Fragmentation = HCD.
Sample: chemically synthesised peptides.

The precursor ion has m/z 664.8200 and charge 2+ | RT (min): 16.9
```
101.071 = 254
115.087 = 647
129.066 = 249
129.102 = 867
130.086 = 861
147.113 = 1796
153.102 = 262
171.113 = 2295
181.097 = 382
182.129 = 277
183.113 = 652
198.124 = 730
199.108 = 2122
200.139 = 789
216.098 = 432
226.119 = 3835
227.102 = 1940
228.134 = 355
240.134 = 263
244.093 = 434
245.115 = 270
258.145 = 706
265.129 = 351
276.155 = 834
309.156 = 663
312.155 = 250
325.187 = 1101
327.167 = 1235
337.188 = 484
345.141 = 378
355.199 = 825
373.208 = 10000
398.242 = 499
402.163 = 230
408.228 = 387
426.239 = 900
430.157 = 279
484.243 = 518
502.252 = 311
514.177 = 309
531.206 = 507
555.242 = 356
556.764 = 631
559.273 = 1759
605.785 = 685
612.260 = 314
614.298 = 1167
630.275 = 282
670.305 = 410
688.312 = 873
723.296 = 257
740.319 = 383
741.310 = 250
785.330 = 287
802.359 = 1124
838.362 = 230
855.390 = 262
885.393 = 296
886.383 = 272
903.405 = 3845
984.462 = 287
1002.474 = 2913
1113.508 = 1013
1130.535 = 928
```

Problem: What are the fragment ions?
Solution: y1 +K at 147.113, y2 +E at 276.155, y3 +P at 373.208, y4 +E at 502.252, y5 +G at 559.273, y6 +E at 688.312, y7 +N at 802.359, y8 +T at 903.405, y9 +V at 1002.474, y10 +Q at 1130.535, y11++ +P at 614.298, b2 +TP at 199.108, b3 +Q at 327.167, b4 +V at 426.239, y1-H2O at 129.102, y1-NH3 at 130.086, y2-H2O at 258.145, y3-H2O at 355.199, y4-H2O at 484.243, y6-H2O at 670.305, y7-NH3 at 785.330, y8-H2O at 885.393, y8-NH3 at 886.383, y9-H2O at 984.462, y10-NH3 at 1113.508, y10-H2O++ at 556.764, y11-NH3++ at 605.785, b2-H2O at 181.097, b3-H2O at 309.156, b4-H2O at 408.228, a2 at 171.113, a4 at 398.242, internal PQ-CO at 198.124, internal QV-CO at 200.139, internal TN at 216.098, internal PQ at 226.119, internal EP at 227.102, internal QV at 228.134, internal NE at 244.093, internal PQV at 325.187, internal TNE at 345.141, internal TNEG at 402.163, internal NEGE at 430.157, immonium Q at 101.071

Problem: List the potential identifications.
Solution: TPQVTNEGEPEK
Match confidence: secure

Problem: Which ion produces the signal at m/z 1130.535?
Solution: The m/z 1130.535 peak is y10, meaning the last 10 residues (QVTNEGEPEK), charge 1+.

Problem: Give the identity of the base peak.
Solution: Peak m/z 373.208 -> y3: the last 3 residues (PEK), charge 1+.

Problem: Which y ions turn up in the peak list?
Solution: y1, y2, y3, y4, y5, y6, y7, y8, y9, y10 and y11.